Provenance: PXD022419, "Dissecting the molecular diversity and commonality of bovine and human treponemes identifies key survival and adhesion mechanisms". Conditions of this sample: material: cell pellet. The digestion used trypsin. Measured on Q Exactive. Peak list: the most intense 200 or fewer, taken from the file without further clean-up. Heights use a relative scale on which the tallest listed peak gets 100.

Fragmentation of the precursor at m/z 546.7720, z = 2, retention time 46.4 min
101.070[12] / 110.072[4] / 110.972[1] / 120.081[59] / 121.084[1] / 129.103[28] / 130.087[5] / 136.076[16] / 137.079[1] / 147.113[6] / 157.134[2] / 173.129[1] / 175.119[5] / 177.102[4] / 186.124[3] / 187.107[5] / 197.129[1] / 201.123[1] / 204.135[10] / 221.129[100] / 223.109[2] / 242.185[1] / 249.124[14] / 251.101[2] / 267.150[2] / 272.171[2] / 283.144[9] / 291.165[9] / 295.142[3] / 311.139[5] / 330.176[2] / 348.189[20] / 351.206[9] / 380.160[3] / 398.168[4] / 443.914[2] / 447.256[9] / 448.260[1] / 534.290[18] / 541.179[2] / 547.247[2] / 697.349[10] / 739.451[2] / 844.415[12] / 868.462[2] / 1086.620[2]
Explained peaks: 120.081 = immonium F | 121.084 = immonium F isotope | 129.103 = y1-H2O | 130.087 = y1-NH3 | 136.076 = immonium Y | 137.079 = immonium Y isotope | 147.113 = y1 | 186.124 = y2-H2O | 187.107 = y2-NH3 | 204.135 = y2 | 221.129 = a2 | 223.109 = internal YS-CO | 249.124 = b2 | 251.101 = internal YS | 267.150 = internal FF-CO | 283.144 = internal FY-CO | 291.165 = y3 | 295.142 = internal FF | 311.139 = internal FY | 330.176 = y4-H2O | 348.189 = y4 | 380.160 = internal FYS-H2O | 398.168 = internal FYS | 447.256 = y5 | 448.260 = y5 isotope | 534.290 = y6 | 697.349 = y7 | 844.415 = y8
Suggested sequence: TFFYSVGSGK (high)
Modifications: none | Calculated mass: 1091.5288 Da | Mass error: +0.6 ppm | Share of listed intensity explained: 86% | Bond coverage: 8 of 9 | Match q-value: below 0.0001 | Observed mass: 1091.529 Da